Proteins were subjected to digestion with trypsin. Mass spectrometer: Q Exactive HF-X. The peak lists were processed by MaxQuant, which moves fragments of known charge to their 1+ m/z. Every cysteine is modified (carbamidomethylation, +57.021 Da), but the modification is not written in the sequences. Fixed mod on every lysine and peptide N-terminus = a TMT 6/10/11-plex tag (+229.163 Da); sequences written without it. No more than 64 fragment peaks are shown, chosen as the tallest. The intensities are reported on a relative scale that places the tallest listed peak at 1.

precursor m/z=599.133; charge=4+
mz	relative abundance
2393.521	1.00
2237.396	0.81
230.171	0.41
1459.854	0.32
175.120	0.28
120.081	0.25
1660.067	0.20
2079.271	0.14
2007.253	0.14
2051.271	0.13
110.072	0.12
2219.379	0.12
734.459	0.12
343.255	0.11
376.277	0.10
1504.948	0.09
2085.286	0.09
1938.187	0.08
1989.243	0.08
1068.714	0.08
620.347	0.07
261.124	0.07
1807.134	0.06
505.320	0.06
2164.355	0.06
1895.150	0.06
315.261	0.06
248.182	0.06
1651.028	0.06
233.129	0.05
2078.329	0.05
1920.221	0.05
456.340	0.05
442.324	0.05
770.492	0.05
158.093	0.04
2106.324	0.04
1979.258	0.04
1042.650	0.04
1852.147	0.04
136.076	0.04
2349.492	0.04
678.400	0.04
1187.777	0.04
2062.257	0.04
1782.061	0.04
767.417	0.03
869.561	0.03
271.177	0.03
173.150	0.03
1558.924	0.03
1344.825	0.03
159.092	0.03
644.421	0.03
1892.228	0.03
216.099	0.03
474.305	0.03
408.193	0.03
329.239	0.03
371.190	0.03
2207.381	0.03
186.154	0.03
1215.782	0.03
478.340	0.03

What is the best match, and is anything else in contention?
#1 LISTVSKKDFISVLR - firm

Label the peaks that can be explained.
| m/z | ion |
|---|---|
| 175.12 | y1 +R |
| 474.31 | y4 +SVL |
| 734.46 | y6 +FI |
| 1651.03 | y10 |
| 1938.19 | y13 +STV |
| 2051.27 | y14 +I |
| 343.26 | b1 +L |
| 456.34 | b2 +I |
| 644.42 | b4 +ST |
| 1187.78 | b7 +VSK |
| 1660.07 | b9 +KD |
| 1807.13 | b10 +F |
| 1920.22 | b11 +I |
| 2007.25 | b12 +S |
| 2106.32 | b13 +V |
| 158.09 | y1-NH3 |
| 271.18 | y2-NH3 |
| 1989.24 | b12-H2O |
| 315.26 | a1 |
| 1892.23 | a11 |
| 1979.26 | a12 |
| 2078.33 | a13 |
| 2393.52 | precursor |
| 120.08 | immonium F |
| 230.17 | cleaved tag |

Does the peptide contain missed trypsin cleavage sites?
Yes, 2; the enzyme did not cut after K7 and K8.